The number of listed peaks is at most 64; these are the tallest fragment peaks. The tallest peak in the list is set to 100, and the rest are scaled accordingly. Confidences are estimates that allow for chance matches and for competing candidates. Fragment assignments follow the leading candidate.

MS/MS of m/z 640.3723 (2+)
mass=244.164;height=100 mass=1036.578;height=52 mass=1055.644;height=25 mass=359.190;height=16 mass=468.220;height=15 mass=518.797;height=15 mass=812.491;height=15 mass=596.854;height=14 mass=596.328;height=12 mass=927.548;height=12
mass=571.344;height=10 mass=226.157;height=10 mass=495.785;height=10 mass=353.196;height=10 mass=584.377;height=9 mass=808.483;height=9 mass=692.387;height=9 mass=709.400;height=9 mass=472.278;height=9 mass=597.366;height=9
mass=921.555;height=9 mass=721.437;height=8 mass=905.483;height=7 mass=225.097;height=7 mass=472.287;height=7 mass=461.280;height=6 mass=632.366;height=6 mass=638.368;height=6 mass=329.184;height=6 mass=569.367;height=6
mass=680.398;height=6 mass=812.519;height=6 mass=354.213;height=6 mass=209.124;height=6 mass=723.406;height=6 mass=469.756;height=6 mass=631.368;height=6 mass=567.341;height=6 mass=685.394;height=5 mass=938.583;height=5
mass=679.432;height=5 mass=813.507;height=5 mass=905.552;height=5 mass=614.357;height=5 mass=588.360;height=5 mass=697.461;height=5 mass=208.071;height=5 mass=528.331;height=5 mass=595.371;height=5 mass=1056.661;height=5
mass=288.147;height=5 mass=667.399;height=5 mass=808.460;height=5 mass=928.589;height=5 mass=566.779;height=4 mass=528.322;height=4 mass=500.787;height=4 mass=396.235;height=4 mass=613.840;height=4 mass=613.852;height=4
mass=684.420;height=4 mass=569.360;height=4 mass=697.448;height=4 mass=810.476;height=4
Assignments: 244.164 -> y(2), 1036.578 -> b(9), 1055.644 -> y(9), 359.190 -> y(3), 468.220 -> b(4), 518.797 -> b(9)++, 596.854 -> y(10)++, 927.548 -> y(8), 571.344 -> y(5), 353.196 -> b(3), 709.400 -> b(6), 472.278 -> y(4), 921.555 -> b(8), 225.097 -> b(2), 461.280 -> b(8)++, 812.519 -> y(7), 631.368 -> precursor-H2O++, 528.331 -> y(9)++, 667.399 -> y(6)-NH3, 808.460 -> b(7), 684.420 -> y(6)
Leading candidate: SHKDKLVLDPK
ID confidence: 0.99
Molecular formula: C57H98N16O17
Matched intensity: 56%
Backbone bonds with an ion: 9 of 10
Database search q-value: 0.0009
Protein match: Osteopontin (Spp1, P10923)
Residues: 260-270
Organism: Mus musculus
Measured neutral mass: 1278.730 Da
Order not fixed by the main ion series: P10-K11

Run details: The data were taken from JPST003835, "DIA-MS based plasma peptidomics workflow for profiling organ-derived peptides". Origin (species): Mus musculus. Conditions of this sample: material: kidney; extract: endogenous peptide extract. The peptides were measured without protease digestion. Acquisition was done on timsTOF HT.